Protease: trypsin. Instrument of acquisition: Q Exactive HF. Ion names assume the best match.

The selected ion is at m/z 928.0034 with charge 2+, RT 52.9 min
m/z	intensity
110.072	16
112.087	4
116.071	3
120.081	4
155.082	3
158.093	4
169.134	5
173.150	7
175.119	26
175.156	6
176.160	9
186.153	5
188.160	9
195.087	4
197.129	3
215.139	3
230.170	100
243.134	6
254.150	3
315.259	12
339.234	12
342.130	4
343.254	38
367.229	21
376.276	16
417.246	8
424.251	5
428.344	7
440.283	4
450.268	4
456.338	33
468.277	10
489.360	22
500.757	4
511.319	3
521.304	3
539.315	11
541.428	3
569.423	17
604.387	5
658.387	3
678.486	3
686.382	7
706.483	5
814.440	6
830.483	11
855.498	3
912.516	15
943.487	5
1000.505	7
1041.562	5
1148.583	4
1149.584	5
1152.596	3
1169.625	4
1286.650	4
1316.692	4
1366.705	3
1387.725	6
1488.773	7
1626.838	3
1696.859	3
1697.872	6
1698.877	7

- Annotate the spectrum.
  230.170 = tag ion, 175.119 = y1, 367.229 = b1, 110.072 = imm(H), 912.516 = y8, 339.234 = a1, 539.315 = b3, 468.277 = b2, 417.246 = y3, 686.382 = b4, 1000.505 = b7, 1488.773 = y13, 814.440 = b5, 1387.725 = y12, 943.487 = b6, 1041.562 = y9, 1316.692 = y11, 1169.625 = y10, 120.081 = imm(F), 500.757 = b7^2+, 158.093 = y1-17, 450.268 = b2-18, 112.087 = imm(R-17), 440.283 = a2, 658.387 = a4, 254.150 = int. GPV, 855.498 = y7, 511.319 = a3, 521.304 = b3-18, 1152.596 = y10-17

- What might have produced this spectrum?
  [+229.1629]-HTAFQEGPVLELER
Posterior probability: 99%
Further peaks fit a co-eluting peptide: [+229.1629]-LIIHGC[+57.0215]TPEDIK[+229.1629]/2 at m/z 927.53, with 376.276 = y1, 456.338 = b2, 489.360 = y2, 569.423 = b3, 604.387 = y3, 706.483 = b4, 830.483 = y5, 1148.583 = y8